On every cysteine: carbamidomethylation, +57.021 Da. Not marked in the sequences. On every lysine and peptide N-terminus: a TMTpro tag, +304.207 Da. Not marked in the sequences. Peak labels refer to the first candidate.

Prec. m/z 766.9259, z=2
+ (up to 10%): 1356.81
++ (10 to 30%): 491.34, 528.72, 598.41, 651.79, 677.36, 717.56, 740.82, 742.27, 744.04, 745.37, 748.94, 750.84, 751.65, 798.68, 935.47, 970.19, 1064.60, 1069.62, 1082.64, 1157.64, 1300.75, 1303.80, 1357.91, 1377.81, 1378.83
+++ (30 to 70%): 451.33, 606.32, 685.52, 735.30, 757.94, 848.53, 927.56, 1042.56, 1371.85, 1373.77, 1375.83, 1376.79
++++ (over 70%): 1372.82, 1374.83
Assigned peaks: y1 +K (451.33); y2 +F (598.41); y3 +S (685.52); y4 +L (798.68); y5 +E (927.56); y6 +D (1042.56); y7 +D (1157.64); b2 +AD (491.34); b3 +D (606.32); b4 +E (735.30); b5 +L (848.53); b6 +S (935.47); b7 +F (1082.64); b7-H2O (1064.60); p-H2O^2 (757.94)
Putative peptide: ADDELSFK
How sure: 99%
Molecular formula: C56[13C]14H111N11[15N]4O22 | Monoisotopic mass: 1531.8379 Da | Share of listed intensity explained: 40% | Backbone bonds with an ion: 7 of 7 | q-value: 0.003 | Source protein: Growth factor receptor-bound protein 2 (GRB2, P62993) | Protein's organism: Homo sapiens | Neutral mass: 1531.837 Da | Peptide ends: one end was not made by the enzyme | Order taken from the database: none

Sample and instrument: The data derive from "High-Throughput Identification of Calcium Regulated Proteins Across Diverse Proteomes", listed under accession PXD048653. The sample analysed here came from Homo sapiens. enzyme=trypsin. Spectra were recorded on Orbitrap Eclipse using CID fragmentation. Fragment tolerance: 0.5 m/z.